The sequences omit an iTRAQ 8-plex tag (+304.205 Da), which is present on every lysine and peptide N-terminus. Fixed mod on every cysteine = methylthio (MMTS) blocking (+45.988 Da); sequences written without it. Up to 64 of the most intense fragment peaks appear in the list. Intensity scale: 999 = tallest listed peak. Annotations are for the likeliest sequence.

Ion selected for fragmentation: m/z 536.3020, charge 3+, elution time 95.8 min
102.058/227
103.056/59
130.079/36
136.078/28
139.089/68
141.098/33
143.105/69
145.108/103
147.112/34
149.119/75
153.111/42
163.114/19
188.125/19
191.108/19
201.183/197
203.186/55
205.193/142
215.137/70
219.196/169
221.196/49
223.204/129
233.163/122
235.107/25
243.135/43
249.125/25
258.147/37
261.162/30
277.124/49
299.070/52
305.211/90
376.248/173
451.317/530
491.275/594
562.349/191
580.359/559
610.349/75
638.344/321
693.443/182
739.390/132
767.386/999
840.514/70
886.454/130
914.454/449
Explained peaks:
m/z 451.317: y1+
m/z 580.359: y2+
m/z 693.443: y3+
m/z 840.514: y4+
m/z 376.248: b1+
m/z 491.275: b2+
m/z 638.344: b3+
m/z 767.386: b4+
m/z 914.454: b5+
m/z 562.349: y2-H2O+
m/z 610.349: a3+
m/z 739.390: a4+
m/z 886.454: a5+
m/z 215.137: LE-CO internal
m/z 243.135: LE internal
m/z 305.211: cleaved tag
What it could be:
#1 ADFEFLEK	secure, 99%
Modified residues: only the fixed ones
Elemental formula: C61[13C]14H115N15[15N]2O21
Calculated monoisotopic mass: 1605.8864 Da
Intensity explained: 71%
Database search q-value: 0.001
Source protein: Xylose isomerase (Lalb_Chr11g0072331, A0A6A5P624)
Location: 446-453
Observed mass: 1605.884 Da
Stretches of unproven order: none

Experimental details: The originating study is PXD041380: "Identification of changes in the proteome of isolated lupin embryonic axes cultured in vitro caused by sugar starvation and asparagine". The study covers Lupinus albus and Lupinus mutabilis. Sample details: material: embryonic axes; time: 96 h in vitro culture; medium: Heller medium. The digest was prepared with trypsin. Spectra were acquired on Q Exactive.